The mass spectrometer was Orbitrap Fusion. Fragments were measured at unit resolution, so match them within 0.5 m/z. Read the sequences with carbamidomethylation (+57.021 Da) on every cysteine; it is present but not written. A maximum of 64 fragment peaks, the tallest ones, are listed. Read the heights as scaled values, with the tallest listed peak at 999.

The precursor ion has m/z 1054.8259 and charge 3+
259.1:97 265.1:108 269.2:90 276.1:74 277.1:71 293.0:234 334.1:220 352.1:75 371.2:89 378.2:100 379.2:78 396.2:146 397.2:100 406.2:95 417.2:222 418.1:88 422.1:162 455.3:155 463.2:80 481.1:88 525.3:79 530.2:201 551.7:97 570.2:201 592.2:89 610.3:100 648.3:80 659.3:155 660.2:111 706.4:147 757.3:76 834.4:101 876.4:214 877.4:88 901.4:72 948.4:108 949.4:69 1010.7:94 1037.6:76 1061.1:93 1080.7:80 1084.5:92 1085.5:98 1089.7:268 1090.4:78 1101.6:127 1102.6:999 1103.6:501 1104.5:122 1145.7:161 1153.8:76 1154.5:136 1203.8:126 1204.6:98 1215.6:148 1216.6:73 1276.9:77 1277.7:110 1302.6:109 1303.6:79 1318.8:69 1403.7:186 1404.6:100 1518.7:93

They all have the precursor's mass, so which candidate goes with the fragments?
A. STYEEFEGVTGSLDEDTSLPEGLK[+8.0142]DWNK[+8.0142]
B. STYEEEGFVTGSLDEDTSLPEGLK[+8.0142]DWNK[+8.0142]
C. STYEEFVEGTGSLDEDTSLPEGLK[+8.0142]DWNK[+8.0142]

Answer C: STYEEFVEGTGSLDEDTSLPEGLK[+8.0142]DWNK[+8.0142].

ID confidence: high, 99%
Matched peaks: y2 (269.2), y3 (455.3), y4 (570.2), y5 (706.4), y7 (876.4), y9 (1102.6), y9^2+ (551.7), y10 (1215.6), y11 (1302.6), y12 (1403.7), y13 (1518.7), y18^2+ (1010.7), y19^2+ (1061.1), y20^2+ (1089.7), y21^2+ (1154.5), y22^2+ (1203.8), y23^2+ (1276.9), b3 (352.1), b4 (481.1), b5 (610.3), b6 (757.3), y9-H2O (1084.5), y9-NH3 (1085.5), b3-H2O (334.1), b4-H2O (463.2), b5-H2O (592.2), y7 13C (877.4), y9 13C (1103.6), y10 13C (1216.6), y11 13C (1303.6), y12 13C (1404.6)